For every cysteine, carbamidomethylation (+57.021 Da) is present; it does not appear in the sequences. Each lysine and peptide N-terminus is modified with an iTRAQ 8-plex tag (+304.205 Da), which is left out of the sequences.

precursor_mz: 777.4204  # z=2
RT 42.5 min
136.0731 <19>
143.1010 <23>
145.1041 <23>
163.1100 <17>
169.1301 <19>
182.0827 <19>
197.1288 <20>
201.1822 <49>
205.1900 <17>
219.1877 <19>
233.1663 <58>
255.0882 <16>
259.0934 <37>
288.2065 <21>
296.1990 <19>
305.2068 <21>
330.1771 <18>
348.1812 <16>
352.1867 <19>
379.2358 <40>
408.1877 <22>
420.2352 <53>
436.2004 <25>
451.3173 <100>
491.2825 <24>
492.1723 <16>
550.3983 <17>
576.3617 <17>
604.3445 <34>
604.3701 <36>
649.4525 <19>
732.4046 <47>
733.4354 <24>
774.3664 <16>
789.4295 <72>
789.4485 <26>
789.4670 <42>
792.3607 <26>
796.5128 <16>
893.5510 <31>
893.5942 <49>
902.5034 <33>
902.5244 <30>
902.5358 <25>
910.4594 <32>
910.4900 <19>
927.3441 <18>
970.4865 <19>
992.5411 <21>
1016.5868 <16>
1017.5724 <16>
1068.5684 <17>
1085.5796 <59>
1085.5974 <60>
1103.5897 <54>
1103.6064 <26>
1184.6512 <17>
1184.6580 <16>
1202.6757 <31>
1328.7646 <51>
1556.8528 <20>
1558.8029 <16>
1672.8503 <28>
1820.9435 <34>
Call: DALQGLNSVIGY 99%
Calculated mass: 1552.8404 Da
Cleavages seen: 9 of 11
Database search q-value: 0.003
Measured neutral mass: 1552.826 Da
Order taken from the database: Q4-G5, I10-G11
Assigned peaks:
  182.0827 y1+ +Y
  352.1867 y3+ +IG
  420.2352 b1+ +D
  491.2825 b2+ +A
  604.3701 b3+ +L
  789.4485 b5+ +QG
  902.5244 b6+ +L
  1016.5868 b7+ +N
  1103.6064 b8+ +S
  1202.6757 b9+ +V
  1085.5974 b8-H2O+
  1184.6580 b9-H2O+
  576.3617 a3+
  136.0731 Imm-Y

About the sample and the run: The sample was sourced from Arachis hypogaea. Sample details: run type: fraction series; material: shell; extract: high-pH reversed-phase peptide fraction; itraq channels: mixed treatment conditions. The enzyme used for digestion was trypsin. Instrument for these spectra: TripleTOF 5600.